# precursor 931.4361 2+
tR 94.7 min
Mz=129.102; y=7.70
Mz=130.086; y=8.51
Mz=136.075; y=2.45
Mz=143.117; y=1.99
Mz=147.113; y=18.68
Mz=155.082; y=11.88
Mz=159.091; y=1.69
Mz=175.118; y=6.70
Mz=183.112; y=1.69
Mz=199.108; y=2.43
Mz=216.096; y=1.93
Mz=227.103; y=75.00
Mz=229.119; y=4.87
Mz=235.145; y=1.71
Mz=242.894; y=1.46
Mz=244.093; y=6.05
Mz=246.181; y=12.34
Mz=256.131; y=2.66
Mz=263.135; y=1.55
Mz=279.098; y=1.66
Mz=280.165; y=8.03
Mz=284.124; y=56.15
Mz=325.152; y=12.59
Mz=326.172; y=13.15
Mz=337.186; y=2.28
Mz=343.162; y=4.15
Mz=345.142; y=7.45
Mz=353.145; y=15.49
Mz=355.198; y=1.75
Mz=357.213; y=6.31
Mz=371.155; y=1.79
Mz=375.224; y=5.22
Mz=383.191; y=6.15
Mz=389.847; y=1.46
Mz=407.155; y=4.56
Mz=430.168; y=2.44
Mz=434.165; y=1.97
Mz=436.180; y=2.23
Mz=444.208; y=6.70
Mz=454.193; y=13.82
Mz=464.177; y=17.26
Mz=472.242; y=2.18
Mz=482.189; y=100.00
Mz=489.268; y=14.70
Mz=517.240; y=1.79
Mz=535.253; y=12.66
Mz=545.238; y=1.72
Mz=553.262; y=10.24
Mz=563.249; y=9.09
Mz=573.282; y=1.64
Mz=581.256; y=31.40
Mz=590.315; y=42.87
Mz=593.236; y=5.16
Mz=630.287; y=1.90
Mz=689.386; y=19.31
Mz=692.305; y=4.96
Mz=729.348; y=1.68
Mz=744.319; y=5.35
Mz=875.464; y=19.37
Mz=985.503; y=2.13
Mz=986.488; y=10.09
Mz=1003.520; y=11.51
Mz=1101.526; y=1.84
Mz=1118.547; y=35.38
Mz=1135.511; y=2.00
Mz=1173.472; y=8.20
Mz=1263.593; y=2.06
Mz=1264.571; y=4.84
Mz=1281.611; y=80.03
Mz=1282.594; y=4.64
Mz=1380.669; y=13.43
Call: [-17.0265]-QSGPEVYDQWVTNEVK [almost certain, 99%]
Mods: cyclisation to pyroglutamate on the N-terminus
Theoretical neutral mass: 1860.8530 Da
Explained intensity: 90%
Bond coverage: 12 of 15
Measured neutral mass: 1860.858 Da
Order not fixed by the main ion series: Q1-P4
Peak identities:
y1-18: 129.10
y1-17: 130.09
imm(Y): 136.08
y1: 147.11
int. GP: 155.08
imm(W): 159.09
int. PE-28: 199.11
int. TN: 216.10
int. PE: 227.10
int. EV: 229.12
int. DQ: 244.09
y2: 246.18
int. YD: 279.10
int. GPE: 284.12
a4: 325.15
int. PEV: 326.17
int. NEV: 343.16
int. TNE: 345.14
b4: 353.15
y3-18: 357.21
int. SGPE: 371.16
y3: 375.22
int. GPEV: 383.19
int. YDQ: 407.16
int. VTNE: 444.21
a5: 454.19
b5-18: 464.18
y4-17: 472.24
b5: 482.19
y4: 489.27
a6: 553.26
b6-18: 563.25
y5-17: 573.28
b6: 581.26
y5: 590.32
int. YDQW: 593.24
y6: 689.39
b7: 744.32
y7: 875.46
y8-18: 985.50
y8-17: 986.49
y8: 1003.52
y9-17: 1101.53
y9: 1118.55
y10-18: 1263.59
y10: 1281.61
y11: 1380.67

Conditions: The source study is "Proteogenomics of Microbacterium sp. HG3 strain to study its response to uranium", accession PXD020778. Sample organism: Microbacterium sp. Conditions of this sample: strain: HG3. Proteins were cut into peptides with trypsin. The instrument was Q Exactive HF.